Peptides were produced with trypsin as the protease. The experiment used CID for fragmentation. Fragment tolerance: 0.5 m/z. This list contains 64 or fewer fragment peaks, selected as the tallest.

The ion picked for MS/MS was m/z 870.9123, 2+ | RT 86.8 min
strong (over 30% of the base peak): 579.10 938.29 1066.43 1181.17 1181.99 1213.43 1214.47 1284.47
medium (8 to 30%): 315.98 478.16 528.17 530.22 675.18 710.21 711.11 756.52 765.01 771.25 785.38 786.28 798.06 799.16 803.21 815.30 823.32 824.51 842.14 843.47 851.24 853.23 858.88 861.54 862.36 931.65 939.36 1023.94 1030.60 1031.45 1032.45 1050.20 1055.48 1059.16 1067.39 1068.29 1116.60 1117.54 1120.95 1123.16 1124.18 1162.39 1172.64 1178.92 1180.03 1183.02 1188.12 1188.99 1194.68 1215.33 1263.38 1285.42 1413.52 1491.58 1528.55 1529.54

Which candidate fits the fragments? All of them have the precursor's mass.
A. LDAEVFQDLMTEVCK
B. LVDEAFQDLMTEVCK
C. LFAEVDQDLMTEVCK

LVDEAFQDLMTEVCK (B).

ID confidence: very high
Peak assignments: 478.16 (y4), 579.10 (y5), 710.21 (y6), 823.32 (y7), 938.29 (y8), 1066.43 (y9), 1213.43 (y10), 1284.47 (y11), 1413.52 (y12), 1528.55 (y13), 765.01 (y13++), 528.17 (b5), 675.18 (b6), 803.21 (b7), 1031.45 (b9), 1162.39 (b10), 1263.38 (b11), 1491.58 (b13), 939.36 (y8 isotope), 1032.45 (b9 isotope), 1067.39 (y9 isotope), 1214.47 (y10 isotope), 1285.42 (y11 isotope), 1529.54 (y13 isotope)